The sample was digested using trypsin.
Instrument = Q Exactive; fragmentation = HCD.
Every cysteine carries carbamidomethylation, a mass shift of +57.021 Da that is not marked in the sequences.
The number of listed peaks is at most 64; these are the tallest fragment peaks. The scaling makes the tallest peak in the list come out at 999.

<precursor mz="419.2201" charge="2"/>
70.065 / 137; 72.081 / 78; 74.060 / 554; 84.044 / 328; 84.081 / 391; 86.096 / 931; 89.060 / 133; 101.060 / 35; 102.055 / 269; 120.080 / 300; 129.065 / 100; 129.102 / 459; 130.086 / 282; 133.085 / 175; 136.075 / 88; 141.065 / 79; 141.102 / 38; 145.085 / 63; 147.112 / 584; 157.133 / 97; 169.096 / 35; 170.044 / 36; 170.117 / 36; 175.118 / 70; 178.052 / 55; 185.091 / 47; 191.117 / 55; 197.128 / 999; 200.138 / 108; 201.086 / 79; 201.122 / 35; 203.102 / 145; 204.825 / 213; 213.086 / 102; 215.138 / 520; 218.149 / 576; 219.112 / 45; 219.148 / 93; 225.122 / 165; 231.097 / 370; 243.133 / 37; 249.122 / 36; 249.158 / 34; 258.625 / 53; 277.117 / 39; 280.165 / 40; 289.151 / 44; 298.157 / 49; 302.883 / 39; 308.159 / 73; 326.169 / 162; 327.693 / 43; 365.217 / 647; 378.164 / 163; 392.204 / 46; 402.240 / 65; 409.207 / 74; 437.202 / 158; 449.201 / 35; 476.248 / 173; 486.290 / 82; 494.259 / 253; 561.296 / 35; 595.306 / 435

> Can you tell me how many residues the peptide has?
Peptide length = 7 residues.

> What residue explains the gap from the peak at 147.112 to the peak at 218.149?
Difference 71.037, in line with alanine (A) (residue mass 71.037).

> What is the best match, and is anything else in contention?
#1 ELTEFAK (99%)

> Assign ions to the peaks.
74.060: imm T; 84.044: imm E-H2O; 84.081: imm K-NH3; 86.096: imm L/I; 102.055: a1; 120.080: imm F; 129.102: y1-H2O; 130.086: y1-NH3; 147.112: y1; 191.117: int(FA-CO); 200.138: y2-H2O; 201.122: y2-NH3; 203.102: int(TE-CO); 213.086: int(TE-H2O); 215.138: a2; 218.149: y2; 219.112: int(FA); 225.122: b2-H2O; 231.097: int(TE); 243.133: b2; 249.122: int(EF-CO); 277.117: int(EF); 289.151: y5-H2O 2+; 298.157: y5 2+; 326.169: b3-H2O; 365.217: y3; 378.164: int(TEF); 449.201: int(TEFA); 476.248: y4-H2O; 494.259: y4; 595.306: y5

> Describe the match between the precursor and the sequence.
The calculated m/z comes out at 419.2213, for an error of -2.8 ppm.

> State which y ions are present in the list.
y1, y2, y3, y4 and y5.

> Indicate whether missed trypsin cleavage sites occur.
No missed cleavages.

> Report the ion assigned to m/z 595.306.
The peak at m/z 595.306 belongs to y5, i.e. the last 5 residues (TEFAK), charge 1+.